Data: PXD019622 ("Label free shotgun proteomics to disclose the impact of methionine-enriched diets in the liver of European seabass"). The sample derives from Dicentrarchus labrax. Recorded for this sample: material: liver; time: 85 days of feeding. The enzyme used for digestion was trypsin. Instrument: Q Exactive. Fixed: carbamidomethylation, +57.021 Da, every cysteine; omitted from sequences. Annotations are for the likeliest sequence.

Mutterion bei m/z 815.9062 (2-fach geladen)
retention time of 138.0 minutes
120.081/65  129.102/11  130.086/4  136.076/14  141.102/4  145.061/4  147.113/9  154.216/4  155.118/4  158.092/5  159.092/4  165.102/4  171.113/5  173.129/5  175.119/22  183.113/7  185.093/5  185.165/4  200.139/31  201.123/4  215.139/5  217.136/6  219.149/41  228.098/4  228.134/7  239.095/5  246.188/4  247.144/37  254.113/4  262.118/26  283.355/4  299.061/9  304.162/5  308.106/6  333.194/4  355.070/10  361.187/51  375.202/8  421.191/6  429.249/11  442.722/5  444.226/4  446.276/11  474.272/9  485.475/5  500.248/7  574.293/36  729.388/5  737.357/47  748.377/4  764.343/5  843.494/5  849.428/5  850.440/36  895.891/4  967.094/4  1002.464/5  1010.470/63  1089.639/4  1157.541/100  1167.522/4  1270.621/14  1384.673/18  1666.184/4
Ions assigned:
120.08: immonium F
136.08: immonium Y
158.09: y1-17
175.12: y1
200.14: NI-28 internal
219.15: a2
228.13: NI internal
247.14: b2
262.12: FN internal
304.16: y2
308.11: FC internal
333.19: a3
361.19: b3
375.20: FNI internal
421.19: IFC internal
446.28: a4
474.27: b4
500.25: y4-17
574.29: y5
737.36: y6
764.34: b6-17
850.44: y7
1010.47: y8
1157.54: y9
1270.62: y10
1384.67: y11
Proposed sequence: VFNIFCLYGNVER [99%]
Elemental formula: C75H111N19O20S; Monoisotopic mass: 1629.7973 Da; Mass error: +0.3 ppm; Backbone bonds with an ion: 9 of 12; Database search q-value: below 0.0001